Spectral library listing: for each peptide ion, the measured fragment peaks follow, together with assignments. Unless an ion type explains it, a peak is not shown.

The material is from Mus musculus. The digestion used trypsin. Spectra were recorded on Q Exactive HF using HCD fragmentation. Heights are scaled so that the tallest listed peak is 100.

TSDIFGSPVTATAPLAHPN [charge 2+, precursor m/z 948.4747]
120.081  28 [immonium F]
169.133  12 [internal-PV-CO]
197.128  14 [internal-PV]
201.122  25 [internal-VT]
230.113  27 [y2]
261.159  11 [internal-IF]
286.102  39 [b3-H2O]
304.113  100 [b3]
367.170  22 [y3]
389.201  25 [a4]
417.199  14 [b4]
419.238  26 [internal-PLAH]
648.346  69 [y6]
820.427  22 [y8]
891.462  10 [y9]
992.503  30 [y10]
1188.634  75 [y12]
1275.668  11 [y13]
1332.686  30 [y14]
1479.757  11 [y15]
Estimated confidence: 0.99